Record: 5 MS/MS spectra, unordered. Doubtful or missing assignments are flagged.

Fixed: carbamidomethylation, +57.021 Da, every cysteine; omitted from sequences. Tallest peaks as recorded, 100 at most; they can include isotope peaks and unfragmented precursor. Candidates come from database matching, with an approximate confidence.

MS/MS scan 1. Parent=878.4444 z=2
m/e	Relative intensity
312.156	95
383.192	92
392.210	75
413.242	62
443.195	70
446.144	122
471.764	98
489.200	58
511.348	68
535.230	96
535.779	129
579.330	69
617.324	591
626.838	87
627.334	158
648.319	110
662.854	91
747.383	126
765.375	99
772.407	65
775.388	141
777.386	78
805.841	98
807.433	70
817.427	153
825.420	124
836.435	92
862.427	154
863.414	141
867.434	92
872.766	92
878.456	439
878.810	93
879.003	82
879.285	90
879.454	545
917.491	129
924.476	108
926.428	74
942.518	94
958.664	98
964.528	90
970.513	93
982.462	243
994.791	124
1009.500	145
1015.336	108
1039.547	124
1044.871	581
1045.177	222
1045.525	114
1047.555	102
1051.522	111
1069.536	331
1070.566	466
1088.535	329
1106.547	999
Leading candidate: none found

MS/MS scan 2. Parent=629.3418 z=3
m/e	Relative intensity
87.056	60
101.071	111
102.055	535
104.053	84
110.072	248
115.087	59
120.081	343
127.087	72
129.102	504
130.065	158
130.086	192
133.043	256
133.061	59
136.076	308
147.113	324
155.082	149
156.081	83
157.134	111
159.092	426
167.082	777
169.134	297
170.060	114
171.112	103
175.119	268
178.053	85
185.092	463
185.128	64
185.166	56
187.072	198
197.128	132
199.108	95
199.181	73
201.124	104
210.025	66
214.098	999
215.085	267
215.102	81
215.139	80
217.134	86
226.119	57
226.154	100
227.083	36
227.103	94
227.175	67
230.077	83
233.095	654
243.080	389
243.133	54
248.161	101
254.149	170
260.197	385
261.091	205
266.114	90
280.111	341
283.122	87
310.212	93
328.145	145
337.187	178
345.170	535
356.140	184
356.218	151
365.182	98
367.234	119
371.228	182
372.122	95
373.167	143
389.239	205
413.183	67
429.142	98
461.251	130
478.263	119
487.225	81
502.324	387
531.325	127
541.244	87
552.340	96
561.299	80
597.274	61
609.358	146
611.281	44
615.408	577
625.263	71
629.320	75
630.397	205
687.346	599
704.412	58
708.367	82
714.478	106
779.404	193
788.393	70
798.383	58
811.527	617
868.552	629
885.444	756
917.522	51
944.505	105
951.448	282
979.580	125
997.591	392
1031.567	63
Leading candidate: none found

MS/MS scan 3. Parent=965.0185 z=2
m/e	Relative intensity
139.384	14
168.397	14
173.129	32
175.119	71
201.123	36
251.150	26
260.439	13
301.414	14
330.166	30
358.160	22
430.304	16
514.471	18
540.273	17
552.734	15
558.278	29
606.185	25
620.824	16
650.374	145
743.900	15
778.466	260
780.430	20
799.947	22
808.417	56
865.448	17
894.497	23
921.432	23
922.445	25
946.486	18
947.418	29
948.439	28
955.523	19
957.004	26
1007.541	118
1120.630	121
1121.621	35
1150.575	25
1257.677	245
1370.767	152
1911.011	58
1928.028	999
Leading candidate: unknown

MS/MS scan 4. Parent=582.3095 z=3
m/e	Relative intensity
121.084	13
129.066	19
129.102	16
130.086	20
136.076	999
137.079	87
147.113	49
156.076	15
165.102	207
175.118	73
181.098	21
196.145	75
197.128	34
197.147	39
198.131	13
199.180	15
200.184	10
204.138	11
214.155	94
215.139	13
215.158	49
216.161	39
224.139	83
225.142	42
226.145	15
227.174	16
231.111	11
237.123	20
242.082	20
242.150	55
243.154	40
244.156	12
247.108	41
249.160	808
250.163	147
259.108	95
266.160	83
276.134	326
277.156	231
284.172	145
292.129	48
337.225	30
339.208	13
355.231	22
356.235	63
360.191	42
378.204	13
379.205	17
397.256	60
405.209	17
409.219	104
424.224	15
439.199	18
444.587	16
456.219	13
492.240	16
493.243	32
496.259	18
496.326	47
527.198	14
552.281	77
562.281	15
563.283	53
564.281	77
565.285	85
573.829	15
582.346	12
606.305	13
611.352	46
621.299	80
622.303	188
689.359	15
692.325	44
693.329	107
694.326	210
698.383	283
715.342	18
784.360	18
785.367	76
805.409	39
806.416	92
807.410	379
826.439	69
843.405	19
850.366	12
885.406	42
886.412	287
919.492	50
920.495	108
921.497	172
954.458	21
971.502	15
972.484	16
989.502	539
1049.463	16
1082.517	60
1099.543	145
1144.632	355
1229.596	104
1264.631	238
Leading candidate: no confident match

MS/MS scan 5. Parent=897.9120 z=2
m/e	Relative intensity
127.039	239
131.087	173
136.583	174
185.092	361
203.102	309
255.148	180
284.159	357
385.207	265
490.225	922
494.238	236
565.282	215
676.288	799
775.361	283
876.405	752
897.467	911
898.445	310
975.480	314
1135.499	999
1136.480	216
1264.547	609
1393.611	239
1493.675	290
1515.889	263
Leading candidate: VQSSRCGTERNDTER (0.50); alternatively other (0.50)
Peak labels:
1393.611	y11
775.361	b7
876.405	b8

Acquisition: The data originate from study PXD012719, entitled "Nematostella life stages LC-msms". Sample source (organism): Nematostella vectensis. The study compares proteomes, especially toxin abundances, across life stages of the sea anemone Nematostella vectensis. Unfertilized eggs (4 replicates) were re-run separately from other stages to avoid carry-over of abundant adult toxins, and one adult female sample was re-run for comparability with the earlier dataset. Enzymatic digestion was performed using trypsin. Recorded on Q Exactive. Where isotope peaks gave a fragment's charge, it was converted to its singly charged m/z.